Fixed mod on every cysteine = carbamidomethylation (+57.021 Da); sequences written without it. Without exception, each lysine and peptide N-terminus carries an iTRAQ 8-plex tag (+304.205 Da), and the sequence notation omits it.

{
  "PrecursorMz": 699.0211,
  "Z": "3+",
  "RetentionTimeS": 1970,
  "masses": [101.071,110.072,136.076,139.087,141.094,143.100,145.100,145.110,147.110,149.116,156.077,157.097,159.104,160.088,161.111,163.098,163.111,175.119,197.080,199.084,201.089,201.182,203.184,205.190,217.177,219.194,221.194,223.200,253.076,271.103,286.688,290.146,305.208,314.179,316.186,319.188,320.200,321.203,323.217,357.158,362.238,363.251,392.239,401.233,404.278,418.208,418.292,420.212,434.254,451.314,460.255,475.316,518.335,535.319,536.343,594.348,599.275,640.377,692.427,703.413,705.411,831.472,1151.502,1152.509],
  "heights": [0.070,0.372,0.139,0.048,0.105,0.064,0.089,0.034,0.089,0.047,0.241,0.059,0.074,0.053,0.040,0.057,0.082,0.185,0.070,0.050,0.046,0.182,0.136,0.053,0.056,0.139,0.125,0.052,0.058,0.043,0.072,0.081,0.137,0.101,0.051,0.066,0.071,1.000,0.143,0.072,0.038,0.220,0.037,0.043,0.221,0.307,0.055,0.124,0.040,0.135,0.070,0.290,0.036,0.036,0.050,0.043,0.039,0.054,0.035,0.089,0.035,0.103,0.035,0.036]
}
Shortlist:
#1 VAPMQLGAADTHTQVDH, 0.99
Mods: only the fixed ones | Formula: C82[13C]7H143N26[15N]O29S | Calculated mass: 2094.0471 Da | Precursor error: -2.7 ppm | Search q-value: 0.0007 | Observed mass: 2094.041 Da | Order taken from the database: P3-M4, G7-H12, T13-V15
Identified fragments:
101.07 → imm. Q
110.07 → imm. H
156.08 → y1
271.10 → y2
357.16 → int. PMQ
404.28 → b1
475.32 → b2
599.28 → y5
703.41 → b4
831.47 → b5
1151.50 → y11
1152.51 → y11 isotope

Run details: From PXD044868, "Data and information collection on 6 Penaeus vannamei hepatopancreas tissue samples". The sample derives from Penaeus vannamei. Experimental condition: material: hepatopancreas; treatment: white spot syndrome virus infection; time: 12 h post infection. Protein cleavage by trypsin. Acquisition instrument: Q Exactive HF.